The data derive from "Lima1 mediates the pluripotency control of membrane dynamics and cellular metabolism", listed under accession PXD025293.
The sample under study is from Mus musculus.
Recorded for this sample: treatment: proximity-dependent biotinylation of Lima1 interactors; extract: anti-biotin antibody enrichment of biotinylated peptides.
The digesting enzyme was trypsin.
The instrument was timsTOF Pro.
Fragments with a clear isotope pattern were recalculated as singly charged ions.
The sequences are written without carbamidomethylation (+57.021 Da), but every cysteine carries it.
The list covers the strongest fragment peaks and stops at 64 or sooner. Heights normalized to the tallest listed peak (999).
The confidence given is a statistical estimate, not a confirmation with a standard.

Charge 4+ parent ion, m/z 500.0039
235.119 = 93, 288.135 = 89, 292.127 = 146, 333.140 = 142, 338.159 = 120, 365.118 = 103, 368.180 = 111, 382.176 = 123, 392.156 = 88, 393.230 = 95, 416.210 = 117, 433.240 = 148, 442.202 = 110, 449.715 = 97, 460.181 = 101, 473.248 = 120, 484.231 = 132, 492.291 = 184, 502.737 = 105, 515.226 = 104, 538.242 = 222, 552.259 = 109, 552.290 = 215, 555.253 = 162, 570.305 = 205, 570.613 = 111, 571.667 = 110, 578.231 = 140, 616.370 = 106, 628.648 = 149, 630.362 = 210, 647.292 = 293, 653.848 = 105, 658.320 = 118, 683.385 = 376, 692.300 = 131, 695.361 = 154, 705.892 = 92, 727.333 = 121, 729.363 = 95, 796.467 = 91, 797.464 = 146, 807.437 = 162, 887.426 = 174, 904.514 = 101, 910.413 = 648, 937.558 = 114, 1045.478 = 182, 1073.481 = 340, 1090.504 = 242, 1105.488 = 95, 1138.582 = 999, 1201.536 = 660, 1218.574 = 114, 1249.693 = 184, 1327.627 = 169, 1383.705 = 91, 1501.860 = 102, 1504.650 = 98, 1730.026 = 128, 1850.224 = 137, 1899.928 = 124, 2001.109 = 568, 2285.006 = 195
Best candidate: PGTNGQHAFYQLIHQGTK (almost certain, 99%)
Elemental formula: C89H133N27O26 | Intensity explained: 34% | Backbone bonds with an ion: 10 of 17 | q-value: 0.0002 | Protein match: Glucose-6-phosphate isomerase (Gpi, P06745) | Precursor neutral mass: 1995.986 Da | Termini: one end was not made by the enzyme
Ion assignments:
mz,ion
1201.54,b11
910.41,b9
683.39,y6
1073.48,b10
552.29,y5-H2O
570.31,y5
492.29,internal QLIH
1045.48,a10
555.25,b6
433.24,y4
484.23,internal QHAF
692.30,b7
1899.93,y17
382.18,b8++
416.21,y4-NH3
796.47,y7